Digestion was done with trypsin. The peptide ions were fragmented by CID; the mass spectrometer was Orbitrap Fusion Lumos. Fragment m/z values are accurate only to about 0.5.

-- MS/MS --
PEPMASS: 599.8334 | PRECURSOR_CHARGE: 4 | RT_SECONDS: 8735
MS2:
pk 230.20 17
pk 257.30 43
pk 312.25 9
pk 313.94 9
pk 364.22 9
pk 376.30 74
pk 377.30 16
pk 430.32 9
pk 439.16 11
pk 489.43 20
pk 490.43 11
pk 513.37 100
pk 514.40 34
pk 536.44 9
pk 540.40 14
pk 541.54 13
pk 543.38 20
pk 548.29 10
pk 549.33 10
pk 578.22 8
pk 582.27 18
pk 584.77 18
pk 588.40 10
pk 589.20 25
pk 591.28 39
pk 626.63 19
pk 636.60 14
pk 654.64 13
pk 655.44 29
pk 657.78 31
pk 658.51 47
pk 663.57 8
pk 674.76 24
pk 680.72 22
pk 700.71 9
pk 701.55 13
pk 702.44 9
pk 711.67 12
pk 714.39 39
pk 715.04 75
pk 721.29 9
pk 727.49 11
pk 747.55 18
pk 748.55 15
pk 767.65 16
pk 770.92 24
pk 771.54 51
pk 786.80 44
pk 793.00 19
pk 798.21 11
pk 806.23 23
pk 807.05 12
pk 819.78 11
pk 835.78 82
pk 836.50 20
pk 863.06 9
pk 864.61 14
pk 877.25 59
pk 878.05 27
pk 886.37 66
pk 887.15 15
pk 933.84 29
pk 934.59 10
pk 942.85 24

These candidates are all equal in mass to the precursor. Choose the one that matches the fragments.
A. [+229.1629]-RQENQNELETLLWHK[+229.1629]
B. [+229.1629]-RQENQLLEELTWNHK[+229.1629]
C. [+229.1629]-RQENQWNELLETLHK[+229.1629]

C - [+229.1629]-RQENQWNELLETLHK[+229.1629]. Matched b and y ion counts: 9 for A, 8 for B and 18 for C.

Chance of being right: 99%
Peak labels:
257.30: y2 2+
376.30: y1
377.30: y1 M+1
513.37: y2
536.44: b6 2+
626.63: y3
657.78: b8 2+
663.57: y9 2+
714.39: b9 2+
727.49: y4
770.92: b10 2+
835.78: b11 2+
877.25: y12 2+ or b12-H2O 2+
886.37: b12 2+
942.85: b13 2+